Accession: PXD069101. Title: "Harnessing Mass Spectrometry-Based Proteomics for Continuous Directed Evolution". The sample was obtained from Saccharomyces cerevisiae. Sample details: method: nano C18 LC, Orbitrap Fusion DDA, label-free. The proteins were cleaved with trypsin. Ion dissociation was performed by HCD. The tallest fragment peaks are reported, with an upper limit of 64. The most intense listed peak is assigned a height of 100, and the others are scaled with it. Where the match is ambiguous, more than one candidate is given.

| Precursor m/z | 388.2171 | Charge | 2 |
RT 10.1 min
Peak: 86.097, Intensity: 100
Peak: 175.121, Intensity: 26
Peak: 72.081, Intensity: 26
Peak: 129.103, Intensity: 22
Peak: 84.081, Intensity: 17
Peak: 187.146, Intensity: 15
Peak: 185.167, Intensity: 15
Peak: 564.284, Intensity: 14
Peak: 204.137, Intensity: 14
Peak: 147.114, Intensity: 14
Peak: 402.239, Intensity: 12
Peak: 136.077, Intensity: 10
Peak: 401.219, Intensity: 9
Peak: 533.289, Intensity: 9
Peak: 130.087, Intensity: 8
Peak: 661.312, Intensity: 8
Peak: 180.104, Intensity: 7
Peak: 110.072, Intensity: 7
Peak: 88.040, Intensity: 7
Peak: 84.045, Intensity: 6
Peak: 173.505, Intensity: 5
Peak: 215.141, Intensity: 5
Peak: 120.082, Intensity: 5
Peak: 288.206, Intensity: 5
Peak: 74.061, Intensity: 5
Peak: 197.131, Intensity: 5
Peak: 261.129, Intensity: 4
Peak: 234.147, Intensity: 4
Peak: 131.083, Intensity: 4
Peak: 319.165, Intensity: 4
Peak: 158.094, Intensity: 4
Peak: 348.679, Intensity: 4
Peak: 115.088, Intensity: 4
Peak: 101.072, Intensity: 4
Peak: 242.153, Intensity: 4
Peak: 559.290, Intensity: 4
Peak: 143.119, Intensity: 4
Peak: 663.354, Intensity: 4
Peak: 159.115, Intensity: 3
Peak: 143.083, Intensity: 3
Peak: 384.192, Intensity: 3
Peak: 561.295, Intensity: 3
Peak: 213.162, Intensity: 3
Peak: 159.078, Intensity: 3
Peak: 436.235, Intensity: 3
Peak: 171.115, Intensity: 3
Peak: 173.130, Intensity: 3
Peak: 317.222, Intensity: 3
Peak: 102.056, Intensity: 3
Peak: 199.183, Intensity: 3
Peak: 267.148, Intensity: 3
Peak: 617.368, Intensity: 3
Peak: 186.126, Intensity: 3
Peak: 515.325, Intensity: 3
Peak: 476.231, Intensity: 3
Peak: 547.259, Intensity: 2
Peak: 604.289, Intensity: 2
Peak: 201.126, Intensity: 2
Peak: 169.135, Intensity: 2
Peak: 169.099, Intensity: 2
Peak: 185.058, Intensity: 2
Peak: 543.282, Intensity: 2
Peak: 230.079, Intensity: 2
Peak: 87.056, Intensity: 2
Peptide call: TLEIDGK
Reliability: very high, 98%
Error: +9.4 ppm; Precursor neutral mass: 774.420 Da; Order taken from the database: T1-L2, E3-I4
Annotated peaks: a1+ = 74.061, Imm-E-H2O = 84.045, Imm-K-NH3 = 84.081, Imm-L/I = 86.097, Imm-D = 88.040, Imm-E = 102.056, y1-H2O+ = 129.103, y1-NH3+ = 130.087, y1+ = 147.114, y2-H2O+ = 186.126, a2+ = 187.146, b2-H2O+ = 197.131, y2+ = 204.137, b2+ = 215.141, y3+ = 319.165, y5-H2O+ = 543.282, y5+ = 561.295